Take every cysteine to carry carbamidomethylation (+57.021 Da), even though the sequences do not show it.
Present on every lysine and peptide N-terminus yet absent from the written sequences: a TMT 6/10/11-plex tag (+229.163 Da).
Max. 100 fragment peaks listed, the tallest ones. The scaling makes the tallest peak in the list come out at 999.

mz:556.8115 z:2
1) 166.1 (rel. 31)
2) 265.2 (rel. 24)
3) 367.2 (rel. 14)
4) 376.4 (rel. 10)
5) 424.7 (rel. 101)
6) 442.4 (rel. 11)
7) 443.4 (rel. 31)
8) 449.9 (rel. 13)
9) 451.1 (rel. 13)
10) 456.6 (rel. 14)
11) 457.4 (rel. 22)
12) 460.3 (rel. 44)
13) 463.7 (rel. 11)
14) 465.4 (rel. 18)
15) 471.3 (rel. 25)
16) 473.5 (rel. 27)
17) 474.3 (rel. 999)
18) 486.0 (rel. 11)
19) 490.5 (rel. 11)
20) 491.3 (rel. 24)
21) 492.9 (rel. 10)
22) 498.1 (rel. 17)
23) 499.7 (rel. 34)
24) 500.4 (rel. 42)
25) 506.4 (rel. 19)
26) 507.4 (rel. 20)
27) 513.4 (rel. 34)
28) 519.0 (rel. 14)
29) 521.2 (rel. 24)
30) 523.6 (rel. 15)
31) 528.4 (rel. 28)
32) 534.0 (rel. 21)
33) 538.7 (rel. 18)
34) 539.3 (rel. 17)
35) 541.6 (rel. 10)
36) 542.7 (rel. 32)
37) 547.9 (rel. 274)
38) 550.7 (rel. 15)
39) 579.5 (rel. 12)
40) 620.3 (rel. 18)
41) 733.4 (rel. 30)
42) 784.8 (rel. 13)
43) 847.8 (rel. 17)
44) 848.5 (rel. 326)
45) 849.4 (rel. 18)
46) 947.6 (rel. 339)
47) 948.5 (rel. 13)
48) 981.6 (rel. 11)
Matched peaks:
166.1: y1 +F
265.2: y2 +V
733.4: b4
848.5: b5 +D
947.6: b6 +V
547.9: prec-H2O^2+
849.4: b5 M+1
948.5: b6 M+1
Proposed sequence: LYNLDVF
Confidence in the match: secure, 98%
Precursor error: -2.9 ppm
Stretches of unproven order: L1-L4

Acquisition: Source organism: Rattus norvegicus. Proteins were digested with trypsin. Mass spectrometer: Orbitrap Fusion Lumos. Fragmentation method: CID. The fragment scans are low resolution (about ±0.5 m/z).